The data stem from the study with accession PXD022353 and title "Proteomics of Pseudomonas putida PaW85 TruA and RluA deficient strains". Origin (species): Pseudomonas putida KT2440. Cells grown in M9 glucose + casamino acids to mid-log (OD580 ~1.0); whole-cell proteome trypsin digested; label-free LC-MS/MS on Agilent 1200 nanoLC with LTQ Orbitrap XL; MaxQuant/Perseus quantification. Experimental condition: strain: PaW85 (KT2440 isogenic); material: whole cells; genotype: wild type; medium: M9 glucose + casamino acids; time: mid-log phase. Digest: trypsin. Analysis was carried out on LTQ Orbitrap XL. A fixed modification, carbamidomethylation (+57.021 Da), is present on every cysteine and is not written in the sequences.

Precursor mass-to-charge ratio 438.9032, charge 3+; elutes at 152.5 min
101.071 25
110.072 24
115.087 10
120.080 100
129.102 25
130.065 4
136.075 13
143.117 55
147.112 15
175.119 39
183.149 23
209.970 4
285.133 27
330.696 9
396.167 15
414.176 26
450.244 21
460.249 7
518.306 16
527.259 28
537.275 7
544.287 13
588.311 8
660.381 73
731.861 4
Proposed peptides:
* HFELQPLQFR: 99%
Modifications: none | Elemental formula: C62H91N17O15 | Calculated mass: 1313.6881 Da | Precursor error: -0.2 ppm | Intensity explained: 66% | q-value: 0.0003 | Order not fixed by the main ion series: H1-F2, P6-L7, Q8-F9
Explained peaks:
101.071 25 imm(Q)
110.072 24 imm(H)
115.087 10 unknown
120.080 100 imm(F)
129.102 25 unknown
130.065 4 unknown
136.075 13 unknown
143.117 55 unknown
147.112 15 unknown
175.119 39 y1
183.149 23 unknown
209.970 4 unknown
285.133 27 b2
330.696 9 y5(2+)
396.167 15 b3-H2O
414.176 26 b3
450.244 21 y3
460.249 7 unknown
518.306 16 unknown
527.259 28 b4
537.275 7 unknown
544.287 13 unknown
588.311 8 unknown
660.381 73 y5
731.861 4 unknown